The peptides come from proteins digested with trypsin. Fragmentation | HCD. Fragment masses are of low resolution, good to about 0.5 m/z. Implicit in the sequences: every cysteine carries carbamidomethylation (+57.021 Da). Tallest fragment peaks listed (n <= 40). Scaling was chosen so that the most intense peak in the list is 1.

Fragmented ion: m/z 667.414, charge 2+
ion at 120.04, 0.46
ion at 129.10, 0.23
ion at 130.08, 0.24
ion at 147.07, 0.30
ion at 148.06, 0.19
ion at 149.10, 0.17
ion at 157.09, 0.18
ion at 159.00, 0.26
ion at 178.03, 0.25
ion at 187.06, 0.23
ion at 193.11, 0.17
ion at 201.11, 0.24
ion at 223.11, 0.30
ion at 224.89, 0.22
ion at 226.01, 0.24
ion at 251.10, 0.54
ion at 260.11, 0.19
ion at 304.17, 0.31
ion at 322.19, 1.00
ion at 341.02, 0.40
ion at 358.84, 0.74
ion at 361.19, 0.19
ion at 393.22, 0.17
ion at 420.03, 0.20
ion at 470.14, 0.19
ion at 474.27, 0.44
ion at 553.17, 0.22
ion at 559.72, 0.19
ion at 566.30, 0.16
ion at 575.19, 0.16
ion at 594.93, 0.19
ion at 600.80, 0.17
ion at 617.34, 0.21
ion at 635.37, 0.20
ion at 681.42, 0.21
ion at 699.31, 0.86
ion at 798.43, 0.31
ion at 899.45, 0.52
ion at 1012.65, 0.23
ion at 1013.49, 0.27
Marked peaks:
147.07 y1 +K
260.11 y2 +L
361.19 y3 +T
474.27 y4 +L
699.31 y6 +PQ
798.43 y7 +V
899.45 y8 +T
1012.65 y9 +L
322.19 b3 +AIH
635.37 b6 +LTV
129.10 y1-H2O
130.08 y1-NH3
681.42 y6-H2O
304.17 b3-H2O
617.34 b6-H2O
157.09 a2
Best match: AIHLTVPQLTLK - almost certain
Modifications: none | Molecular formula: C62H108N16O16 | Calculated mass: 1332.8129 Da | Share of listed intensity explained: 47% | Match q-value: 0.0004 | Residues whose order the peaks leave open: A1-H3, P7-Q8